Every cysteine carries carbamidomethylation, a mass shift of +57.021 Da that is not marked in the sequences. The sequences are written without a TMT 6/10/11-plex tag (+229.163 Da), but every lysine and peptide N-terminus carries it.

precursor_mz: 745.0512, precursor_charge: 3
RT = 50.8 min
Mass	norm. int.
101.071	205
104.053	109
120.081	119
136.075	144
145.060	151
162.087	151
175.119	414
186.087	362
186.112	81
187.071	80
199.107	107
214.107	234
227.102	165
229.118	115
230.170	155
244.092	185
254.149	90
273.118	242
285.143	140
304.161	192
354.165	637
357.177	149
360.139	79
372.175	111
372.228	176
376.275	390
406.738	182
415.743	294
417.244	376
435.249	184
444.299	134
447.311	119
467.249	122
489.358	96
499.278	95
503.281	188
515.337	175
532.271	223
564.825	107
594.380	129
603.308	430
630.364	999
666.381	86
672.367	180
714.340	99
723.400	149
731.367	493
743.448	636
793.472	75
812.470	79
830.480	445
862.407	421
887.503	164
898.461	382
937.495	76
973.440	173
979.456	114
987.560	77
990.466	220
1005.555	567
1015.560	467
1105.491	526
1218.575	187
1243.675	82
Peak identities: 175.119 is y1 | 304.161 is y2 | 417.244 is y3 | 532.271 is y4 | 603.308 is y5 | 731.367 is y6 | 862.407 is y7 | 990.466 is y8 | 1105.491 is y9 | 1218.575 is y10 | 444.299 is b2 | 515.337 is b3 | 630.364 is b4 | 743.448 is b5 | 830.480 is b6 | 887.503 is b7 | 1015.560 is b8 | 1243.675 is b10 | 714.340 is y6-NH3 | 973.440 is y8-NH3 | 812.470 is b6-H2O | 987.560 is a8 | 145.060 is internal-SG | 186.087 is internal-GQ | 187.071 is internal-AD | 229.118 is internal-DL | 244.092 is internal-DQ | 273.118 is internal-SGQ | 357.177 is internal-QLD | 101.071 is immonium Q | 104.053 is immonium M | 230.170 is whole tag
Top hit: TIADLSGQLDQMQADLER (prob. 99%)
Chemical formula: C90[13C]4H158N25[15N]O34S
Monoisotopic mass: 2232.1259 Da
Precursor error: +2.6 ppm
Matched intensity: 60%
Bonds covered: 16 of 17
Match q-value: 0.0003
Order not shown by the fragments: T1-I2

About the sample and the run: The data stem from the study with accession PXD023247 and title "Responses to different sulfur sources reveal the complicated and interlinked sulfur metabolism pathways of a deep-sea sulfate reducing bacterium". Sample species: Oceanidesulfovibrio marinus. Cells lysed by sonication in 8 M urea; reduced, alkylated, trypsin digested; TMT labelled, pooled; high-pH reverse-phase fractionation; nanoLC-MS/MS on Q Exactive Plus, NSI positive mode, data-dependent acquisition. Experimental condition: run type: fraction series; strain: CS1; material: cells. The digesting enzyme was trypsin. For these measurements the instrument was Q Exactive Plus and fragmentation was done by HCD.